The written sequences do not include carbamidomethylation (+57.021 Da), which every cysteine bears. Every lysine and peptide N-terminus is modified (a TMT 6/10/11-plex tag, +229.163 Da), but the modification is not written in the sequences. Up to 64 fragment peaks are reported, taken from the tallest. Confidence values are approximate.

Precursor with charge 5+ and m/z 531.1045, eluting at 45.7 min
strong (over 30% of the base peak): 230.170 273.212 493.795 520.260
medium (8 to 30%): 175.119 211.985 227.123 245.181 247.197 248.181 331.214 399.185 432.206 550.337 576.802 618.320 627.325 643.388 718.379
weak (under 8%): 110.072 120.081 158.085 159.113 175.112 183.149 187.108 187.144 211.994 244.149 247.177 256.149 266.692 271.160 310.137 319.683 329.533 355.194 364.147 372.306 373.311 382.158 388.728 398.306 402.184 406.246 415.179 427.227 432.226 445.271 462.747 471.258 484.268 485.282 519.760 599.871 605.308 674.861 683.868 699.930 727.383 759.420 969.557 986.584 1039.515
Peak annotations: y1 at 175.119, y2^2 at 266.692, y3^2 at 331.214, y4^2 at 388.728, y5^2 at 445.271, y6 at 986.584, y6^2 at 493.795, y6^3 at 329.533, y7^2 at 550.337, y8^2 at 599.871, y9^2 at 643.388, y10^2 at 699.930, b3^2 at 319.683, b5^2 at 427.227, b6^2 at 462.747, b7 at 1039.515, b7^2 at 520.260, b8^2 at 576.802, b9^2 at 627.325, b10^2 at 683.868, b11^2 at 727.383, y4-NH3 at 759.420, y6-NH3 at 969.557, y6-NH3^2 at 485.282, b9-H2O^2 at 618.320, b10-H2O^2 at 674.861, b11-H2O^2 at 718.379, int SV-CO at 159.113, int SV at 187.108, H immonium at 110.072, tag ion at 230.170
Suggested sequence: HRDTNADITLSVLPIDEKR - almost certain, 99%
Formula: C109[13C]8H197N31[15N]2O36 | Theoretical neutral mass: 2650.4808 Da | Mass error: +2.0 ppm | Explained intensity: 55% | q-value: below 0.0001 | Source protein: Glucose-1-phosphate adenylyltransferase (glgC, Q31QN4) | Residues: 140-158 | Species: Synechococcus elongatus | Neutral mass: 2650.486 Da

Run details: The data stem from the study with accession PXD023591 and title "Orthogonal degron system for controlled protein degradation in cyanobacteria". The sample under study is from Synechococcus elongatus PCC 7942 = FACHB-805. Recorded for this sample: strain: PCC 7942; method: TMT labelling, nanoLC-MS/MS Q Exactive HF-X, HCD DDA; mixed conditions: uninduced, 2 h induced, 4 h induced degron system (3 replicates each). Digestion: trypsin.